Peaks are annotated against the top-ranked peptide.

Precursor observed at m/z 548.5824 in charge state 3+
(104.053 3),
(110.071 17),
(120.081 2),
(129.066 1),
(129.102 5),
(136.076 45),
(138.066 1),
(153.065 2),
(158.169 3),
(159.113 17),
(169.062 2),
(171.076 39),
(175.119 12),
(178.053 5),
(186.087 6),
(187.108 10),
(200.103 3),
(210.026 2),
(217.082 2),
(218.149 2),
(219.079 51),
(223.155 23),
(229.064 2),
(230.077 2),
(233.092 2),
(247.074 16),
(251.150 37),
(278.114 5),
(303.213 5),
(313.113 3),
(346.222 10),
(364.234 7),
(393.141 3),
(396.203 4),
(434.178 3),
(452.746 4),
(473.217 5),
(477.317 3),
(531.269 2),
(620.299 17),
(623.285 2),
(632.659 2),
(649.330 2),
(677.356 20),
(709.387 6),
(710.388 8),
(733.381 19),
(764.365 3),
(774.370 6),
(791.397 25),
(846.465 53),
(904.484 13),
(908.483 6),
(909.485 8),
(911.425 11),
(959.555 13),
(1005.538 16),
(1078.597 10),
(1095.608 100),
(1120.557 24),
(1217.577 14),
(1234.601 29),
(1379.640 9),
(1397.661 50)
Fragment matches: 175.119: y1 +R, 303.213: y2 +K, 677.356: y6, 791.397: y7 +N, 396.203: y7++, 904.484: y8 +L, 452.746: y8++, 1005.538: y9 +T, 1120.557: y10 +D, 1234.601: y11 +N, 1397.661: y12 +Y, 247.074: b2 +DM, 774.370: y7-NH3, 1217.577: y11-NH3, 1379.640: y12-H2O, 229.064: b2-H2O, 219.079: a2, 217.082: internal DT, 230.077: internal ND, 278.114: internal YN, 393.141: internal YND, 104.053: immonium M, 136.076: immonium Y
Match: DMYNDTLNGSTEKR - firm
PTMs: none
Molecular formula: C66H106N20O27S
Calculated mass: 1642.7257 Da
Precursor mass error: -0.2 ppm
Explained intensity: 44%
Cleavages seen: 9 of 13
Source protein: KH domain-containing RNA-binding protein QKI (QKI, Q96PU8)
Species: Homo sapiens
Measured neutral mass: 1642.725 Da
Order taken from the database: D1-M2, G9-E12

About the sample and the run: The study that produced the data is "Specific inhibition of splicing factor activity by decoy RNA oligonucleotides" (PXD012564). The biological material was derived from Homo sapiens. Sample details: strain: HEK293; material: nuclear extract; extract: biotinylated RNA oligonucleotide pull-down. The protease used was trypsin. The instrument was Q Exactive. Charge deconvolution was applied to those fragments whose charge was readable.